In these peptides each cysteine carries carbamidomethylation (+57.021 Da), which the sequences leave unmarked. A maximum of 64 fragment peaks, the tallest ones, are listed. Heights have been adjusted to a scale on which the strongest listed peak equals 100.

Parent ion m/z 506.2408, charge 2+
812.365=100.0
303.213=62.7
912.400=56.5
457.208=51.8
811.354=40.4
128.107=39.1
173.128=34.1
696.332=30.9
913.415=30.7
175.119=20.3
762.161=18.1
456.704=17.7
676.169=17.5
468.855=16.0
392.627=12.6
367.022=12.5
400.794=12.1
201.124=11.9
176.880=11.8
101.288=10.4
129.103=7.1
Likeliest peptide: VTDDYDKR [very high, 98%]
PTMs: none; Molecular formula: C42H66N12O17; Calculated mass: 1010.4669 Da; Mass error: +0.2 ppm; Share of listed intensity explained: 45%; Bonds covered: 5 of 7; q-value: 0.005; Species: Drosophila melanogaster; Measured neutral mass: 1010.467 Da; Residues the ladder does not order: D4-D6
Fragment assignments: a2 (173.128), y1 (175.119), b2 (201.124), y2 (303.213), y7++ (456.704), y5 (696.332), y6 (811.354), y7 (912.400)

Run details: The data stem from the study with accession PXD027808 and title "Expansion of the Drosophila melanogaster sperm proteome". The material is from Drosophila melanogaster. Recorded for this sample: strain: w1118; material: sperm from seminal vesicles; time: 7 days old; medium: cornmeal medium. Enzyme used for proteolysis: trypsin. MS instrument: Q Exactive.